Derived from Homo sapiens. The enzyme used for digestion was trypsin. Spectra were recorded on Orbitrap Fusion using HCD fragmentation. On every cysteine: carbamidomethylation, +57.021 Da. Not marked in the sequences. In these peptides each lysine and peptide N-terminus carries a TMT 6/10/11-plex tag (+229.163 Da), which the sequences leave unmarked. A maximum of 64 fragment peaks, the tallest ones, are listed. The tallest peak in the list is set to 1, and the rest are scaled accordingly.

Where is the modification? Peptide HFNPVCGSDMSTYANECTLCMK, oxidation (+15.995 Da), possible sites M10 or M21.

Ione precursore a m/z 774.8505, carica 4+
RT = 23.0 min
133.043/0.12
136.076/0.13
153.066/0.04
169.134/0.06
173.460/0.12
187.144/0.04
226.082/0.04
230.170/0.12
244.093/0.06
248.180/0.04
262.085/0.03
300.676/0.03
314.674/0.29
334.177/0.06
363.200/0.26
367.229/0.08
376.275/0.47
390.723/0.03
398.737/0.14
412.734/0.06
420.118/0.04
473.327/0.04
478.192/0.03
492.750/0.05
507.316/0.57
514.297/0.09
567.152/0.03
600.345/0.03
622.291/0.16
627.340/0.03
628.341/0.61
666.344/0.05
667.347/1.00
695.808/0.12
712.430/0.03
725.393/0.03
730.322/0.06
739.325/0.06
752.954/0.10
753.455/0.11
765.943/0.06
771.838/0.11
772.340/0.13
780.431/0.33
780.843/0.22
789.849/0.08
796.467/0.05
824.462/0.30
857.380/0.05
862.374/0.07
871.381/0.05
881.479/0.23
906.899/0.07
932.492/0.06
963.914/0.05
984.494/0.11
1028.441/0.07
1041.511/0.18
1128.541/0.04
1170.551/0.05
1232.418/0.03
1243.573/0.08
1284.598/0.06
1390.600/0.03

The ions y2 at 507.316, y3 at 667.347 and y4 at 780.431 fit M10 and not M21. Site = M10; peptide = HFNPVCGSDM(ox)STYANECTLCMK.

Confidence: 99%
Marked peaks:
Imm-C(cam) 133.043
Imm-Y 136.076
NE-H2O internal 226.082
cleaved tag 230.170
NE internal 244.093
CT internal 262.085
b3++ 314.674
y3++ 334.177
b4++ 363.200
b1 367.229
y1 376.275
y4++ 390.723
b5++ 412.734
CGSD internal 420.118
YANE internal 478.192
b6++ 492.750
y2 507.316
b2 514.297
a3 600.345
b9++ 622.291
b3 628.341
y3 667.347
b10++ 695.808
b4 725.393
b11-H2O++ 730.322
b11++ 739.325
y4 780.431
b12-H2O++ 780.843
b12++ 789.849
a5 796.467
b5 824.462
b13-H2O++ 862.374
b13++ 871.381
y5 881.479
b14++ 906.899
b15++ 963.914
b6 984.494
b16++ 1028.441
b7 1041.511
b8 1128.541
y7 1170.551
b9 1243.573
y8 1284.598
b10 1390.600